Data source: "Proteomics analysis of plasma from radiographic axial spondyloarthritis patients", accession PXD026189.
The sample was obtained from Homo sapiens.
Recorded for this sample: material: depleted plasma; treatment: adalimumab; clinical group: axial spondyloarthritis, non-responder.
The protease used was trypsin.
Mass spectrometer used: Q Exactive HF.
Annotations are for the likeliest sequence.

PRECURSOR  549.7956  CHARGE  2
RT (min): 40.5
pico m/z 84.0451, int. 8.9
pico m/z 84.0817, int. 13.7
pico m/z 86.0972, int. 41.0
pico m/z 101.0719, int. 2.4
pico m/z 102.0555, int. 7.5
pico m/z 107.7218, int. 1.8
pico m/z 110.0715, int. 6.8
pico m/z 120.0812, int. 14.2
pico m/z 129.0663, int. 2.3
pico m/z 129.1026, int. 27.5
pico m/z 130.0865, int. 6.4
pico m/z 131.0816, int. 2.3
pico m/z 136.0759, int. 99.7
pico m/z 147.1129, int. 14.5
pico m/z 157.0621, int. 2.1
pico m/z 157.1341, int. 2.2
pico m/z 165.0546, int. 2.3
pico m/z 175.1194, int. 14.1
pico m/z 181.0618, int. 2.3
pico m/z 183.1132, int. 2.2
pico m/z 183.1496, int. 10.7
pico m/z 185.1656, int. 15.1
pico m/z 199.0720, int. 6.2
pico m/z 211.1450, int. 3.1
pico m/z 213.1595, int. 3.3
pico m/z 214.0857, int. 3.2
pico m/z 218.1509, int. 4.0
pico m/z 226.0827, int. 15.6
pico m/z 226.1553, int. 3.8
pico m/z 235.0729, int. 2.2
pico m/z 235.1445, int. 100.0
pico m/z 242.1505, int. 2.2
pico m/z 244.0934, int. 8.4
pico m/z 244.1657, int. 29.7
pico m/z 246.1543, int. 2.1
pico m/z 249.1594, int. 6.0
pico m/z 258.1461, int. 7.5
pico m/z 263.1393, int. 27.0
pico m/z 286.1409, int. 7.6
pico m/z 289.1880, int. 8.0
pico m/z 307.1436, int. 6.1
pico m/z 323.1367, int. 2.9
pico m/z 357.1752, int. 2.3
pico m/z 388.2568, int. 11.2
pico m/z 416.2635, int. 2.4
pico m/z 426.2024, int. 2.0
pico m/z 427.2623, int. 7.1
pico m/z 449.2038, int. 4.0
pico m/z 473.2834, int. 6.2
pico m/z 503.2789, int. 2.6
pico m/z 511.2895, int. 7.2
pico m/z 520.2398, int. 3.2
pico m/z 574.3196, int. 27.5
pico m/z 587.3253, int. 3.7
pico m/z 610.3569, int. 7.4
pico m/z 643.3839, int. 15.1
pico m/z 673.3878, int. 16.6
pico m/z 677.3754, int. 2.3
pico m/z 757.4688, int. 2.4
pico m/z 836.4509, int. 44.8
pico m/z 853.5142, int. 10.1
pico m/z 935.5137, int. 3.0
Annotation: 147.1129 = y1+ | 218.1509 = y2+ | 289.1880 = y3+ | 388.2568 = y4+ | 503.2789 = y5+ | 574.3196 = y6+ | 673.3878 = y7+ | 836.4509 = y8+ | 935.5137 = y9+ | 263.1393 = b2+ | 426.2024 = b3+ | 129.1026 = y1-H2O+ | 130.0865 = y1-NH3+ | 235.1445 = a2+ | 242.1505 = int VAA | 286.1409 = int VAD | 357.1752 = int ADVA | 449.2038 = int YVAD | 84.0817 = imm. K-NH3 | 136.0759 = imm. Y
Putative peptide: YVYVADVAAK
Probability: 0.99
Mods: none
Molecular formula: C52H79N11O15
Precursor error: +0.9 ppm
Matched intensity: 58%
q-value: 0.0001
Source protein: Serum paraoxonase/lactonase 3 (PON3, Q15166)
Residues: 233-242
Organism: Homo sapiens
Precursor neutral mass: 1097.577 Da